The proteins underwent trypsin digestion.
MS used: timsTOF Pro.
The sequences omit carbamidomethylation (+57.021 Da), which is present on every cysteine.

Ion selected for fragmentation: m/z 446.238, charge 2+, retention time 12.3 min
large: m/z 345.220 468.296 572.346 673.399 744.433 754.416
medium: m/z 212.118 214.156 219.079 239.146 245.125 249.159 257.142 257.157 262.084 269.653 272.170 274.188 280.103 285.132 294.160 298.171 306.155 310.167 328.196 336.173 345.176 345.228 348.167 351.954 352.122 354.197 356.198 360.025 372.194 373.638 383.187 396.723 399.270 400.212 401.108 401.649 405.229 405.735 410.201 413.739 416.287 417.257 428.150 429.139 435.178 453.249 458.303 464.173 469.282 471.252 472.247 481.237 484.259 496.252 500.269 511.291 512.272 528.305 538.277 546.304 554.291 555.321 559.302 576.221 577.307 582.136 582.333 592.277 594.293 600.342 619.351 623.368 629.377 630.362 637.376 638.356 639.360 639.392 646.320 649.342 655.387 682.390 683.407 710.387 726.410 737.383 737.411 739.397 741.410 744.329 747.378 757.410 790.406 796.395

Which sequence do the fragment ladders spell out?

Taking the precursor at m/z 446.238 with its charge of 2+, we get a neutral mass of 890.461 Da.

y ladder (C-terminus first), start = water + proton (19.018):
y2 274.188: +255.170 = tentatively R + V, order unknown
y3 345.228: +71.040 = A
y4 458.303: +113.075 = L/I
y5 572.346: +114.043 = N
y6 673.399: +101.053 = T
y7 744.433: +71.034 = A
Gap between the last y ion and the whole peptide (MH+): 147.04 = M(+15.99)

So far the sequence reads M[Oxidation]ATNLA<255.170>, with masses in place of the unread parts. L is written for L/I.

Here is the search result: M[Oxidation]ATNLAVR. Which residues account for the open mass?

Gap 255.170 -> VR (255.170)
Calculated mass 890.464 Da; observed 890.461 Da.

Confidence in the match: 99%
Matched peaks: 219.079 b2 | 257.157 y2-NH3 | 274.188 y2 | 328.196 y3-NH3 | 345.228 y3 | 458.303 y4 | 554.291 b6-CH4SO | 555.321 y5-NH3 | 572.346 y5 | 655.387 y6-H2O | 673.399 y6 | 744.433 y7